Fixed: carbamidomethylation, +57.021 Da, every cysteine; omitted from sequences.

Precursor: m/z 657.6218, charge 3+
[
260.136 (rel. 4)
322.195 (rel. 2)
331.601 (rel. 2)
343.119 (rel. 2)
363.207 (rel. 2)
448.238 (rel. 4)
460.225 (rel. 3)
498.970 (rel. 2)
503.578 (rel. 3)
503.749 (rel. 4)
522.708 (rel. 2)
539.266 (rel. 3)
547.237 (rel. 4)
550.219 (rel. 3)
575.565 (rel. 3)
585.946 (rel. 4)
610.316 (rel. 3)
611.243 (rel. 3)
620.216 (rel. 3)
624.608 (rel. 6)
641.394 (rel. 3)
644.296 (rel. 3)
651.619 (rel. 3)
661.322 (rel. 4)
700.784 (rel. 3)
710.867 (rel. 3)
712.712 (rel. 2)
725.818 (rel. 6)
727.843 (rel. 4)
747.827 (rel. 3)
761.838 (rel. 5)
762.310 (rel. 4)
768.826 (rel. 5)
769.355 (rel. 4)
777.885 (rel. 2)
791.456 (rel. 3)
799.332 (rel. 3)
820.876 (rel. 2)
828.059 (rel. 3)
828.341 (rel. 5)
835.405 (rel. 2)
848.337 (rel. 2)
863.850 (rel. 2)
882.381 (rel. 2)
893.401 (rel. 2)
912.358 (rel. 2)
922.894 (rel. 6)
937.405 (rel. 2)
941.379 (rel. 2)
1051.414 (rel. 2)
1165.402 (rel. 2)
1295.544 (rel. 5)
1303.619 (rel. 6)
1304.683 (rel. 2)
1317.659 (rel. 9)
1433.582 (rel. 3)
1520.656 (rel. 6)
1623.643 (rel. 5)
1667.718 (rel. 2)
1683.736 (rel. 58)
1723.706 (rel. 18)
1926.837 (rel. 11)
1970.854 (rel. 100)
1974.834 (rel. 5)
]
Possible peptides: unknown
Precursor neutral mass: 1969.844 Da

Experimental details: This sample is of Mus musculus origin. Conditions of this sample: material: sperm from caudal epididymis; time: 8 weeks old; multiplexed genotypes: Tmem232 knockout and wild type. The protein sample was treated with trypsin for digestion. Instrument for these spectra: timsTOF Pro. Fragment peaks have been charge-reduced to 1+ wherever their charge could be determined.